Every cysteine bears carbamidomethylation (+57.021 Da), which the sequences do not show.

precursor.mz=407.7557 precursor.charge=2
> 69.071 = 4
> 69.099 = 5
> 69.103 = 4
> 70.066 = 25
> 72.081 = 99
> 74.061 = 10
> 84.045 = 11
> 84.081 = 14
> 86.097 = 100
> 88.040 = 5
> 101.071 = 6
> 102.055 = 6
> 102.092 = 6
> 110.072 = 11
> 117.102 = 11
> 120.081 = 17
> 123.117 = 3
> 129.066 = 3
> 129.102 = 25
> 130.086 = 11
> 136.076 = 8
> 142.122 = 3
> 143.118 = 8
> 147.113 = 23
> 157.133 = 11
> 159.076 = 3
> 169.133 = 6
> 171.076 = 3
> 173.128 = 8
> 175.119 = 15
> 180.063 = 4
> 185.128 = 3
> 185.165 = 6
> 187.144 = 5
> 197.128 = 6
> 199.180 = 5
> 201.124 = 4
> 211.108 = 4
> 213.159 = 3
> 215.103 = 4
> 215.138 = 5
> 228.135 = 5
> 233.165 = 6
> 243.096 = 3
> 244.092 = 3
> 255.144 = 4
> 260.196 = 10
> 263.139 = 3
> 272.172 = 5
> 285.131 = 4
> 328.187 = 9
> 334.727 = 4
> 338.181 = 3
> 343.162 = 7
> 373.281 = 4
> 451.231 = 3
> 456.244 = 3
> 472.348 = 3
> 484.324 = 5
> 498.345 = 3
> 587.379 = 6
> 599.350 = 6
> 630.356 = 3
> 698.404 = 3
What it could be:
  VQDVLLK - 99%
Modifications: none
Elemental formula: C37H67N9O11
Calculated monoisotopic mass: 813.4960 Da
Precursor error: +1.0 ppm
Matched intensity: 59%
Cleavages seen: 5 of 6
Precursor neutral mass: 813.497 Da
Residues the ladder does not order: V1-Q2
Assignments: immonium V = 72.08; immonium Q-NH3 = 84.05; immonium K-NH3 = 84.08; immonium L/I = 86.10; immonium D = 88.04; immonium Q = 101.07; y1-H2O = 129.10; y1-NH3 = 130.09; y1 = 147.11; int. VL-CO = 185.17; b2-NH3 = 211.11; int. VL = 213.16; int. DV = 215.10; b2 = 228.14; int. QD = 244.09; y2 = 260.20; int. DVL = 328.19; b3 = 343.16; y3 = 373.28; int. QDVL = 456.24; y4 = 472.35; y5 = 587.38; y6-NH3 = 698.40

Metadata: The sample was sourced from Danio rerio. Recorded for this sample: material: whole brain homogenate. Cleaved with trypsin. The peptides were measured on Q Exactive.